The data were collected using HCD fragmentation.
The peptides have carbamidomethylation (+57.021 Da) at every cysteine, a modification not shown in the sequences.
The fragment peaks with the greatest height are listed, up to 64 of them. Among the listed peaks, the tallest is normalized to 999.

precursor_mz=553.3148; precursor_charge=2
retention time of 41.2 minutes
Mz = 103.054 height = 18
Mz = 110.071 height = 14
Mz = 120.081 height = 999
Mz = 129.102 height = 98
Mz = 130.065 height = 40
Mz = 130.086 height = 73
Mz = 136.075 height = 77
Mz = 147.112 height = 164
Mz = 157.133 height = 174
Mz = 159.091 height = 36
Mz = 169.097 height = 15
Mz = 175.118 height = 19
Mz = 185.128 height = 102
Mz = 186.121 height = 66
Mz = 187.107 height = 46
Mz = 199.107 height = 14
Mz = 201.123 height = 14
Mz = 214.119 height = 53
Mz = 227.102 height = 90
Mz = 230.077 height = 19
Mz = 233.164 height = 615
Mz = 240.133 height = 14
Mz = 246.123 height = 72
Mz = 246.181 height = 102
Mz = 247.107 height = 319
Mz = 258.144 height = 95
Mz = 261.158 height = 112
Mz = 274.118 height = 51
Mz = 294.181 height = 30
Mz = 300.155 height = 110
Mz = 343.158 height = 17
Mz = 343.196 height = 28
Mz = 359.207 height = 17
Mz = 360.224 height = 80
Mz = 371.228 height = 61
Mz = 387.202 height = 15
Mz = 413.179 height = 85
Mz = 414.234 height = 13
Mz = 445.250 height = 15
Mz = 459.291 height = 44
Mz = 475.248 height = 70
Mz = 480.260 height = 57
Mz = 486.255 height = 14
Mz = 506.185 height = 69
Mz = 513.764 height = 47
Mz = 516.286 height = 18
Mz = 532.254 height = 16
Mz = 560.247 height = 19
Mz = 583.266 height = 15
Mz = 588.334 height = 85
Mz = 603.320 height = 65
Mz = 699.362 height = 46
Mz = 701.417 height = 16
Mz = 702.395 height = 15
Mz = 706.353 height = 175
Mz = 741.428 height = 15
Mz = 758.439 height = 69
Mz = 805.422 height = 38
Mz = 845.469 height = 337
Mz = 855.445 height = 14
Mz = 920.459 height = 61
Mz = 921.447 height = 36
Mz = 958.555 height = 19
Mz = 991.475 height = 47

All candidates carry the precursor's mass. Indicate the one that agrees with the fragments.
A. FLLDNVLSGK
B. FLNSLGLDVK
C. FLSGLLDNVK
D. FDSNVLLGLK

The answer is C. Tally of matched b and y ions: 6 for A, 5 for B, 10 for C and 2 for D.

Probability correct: 0.99
Identified fragments:
120.081	Imm-F
129.102	y1-18
130.086	y1-17
147.112	y1
186.121	internal-NV-28
201.123	internal-LS
214.119	internal-NV
230.077	internal-DN
233.164	a2
240.133	internal-LSG-18
246.181	y2
258.144	internal-LSG
261.158	b2
343.158	internal-LDN
343.196	y3-17
360.224	y3
371.228	internal-LSGL
387.202	b4-18
414.234	y8-18^2
475.248	y4
588.334	y5
701.417	y6
758.439	y7
845.469	y8
958.555	y9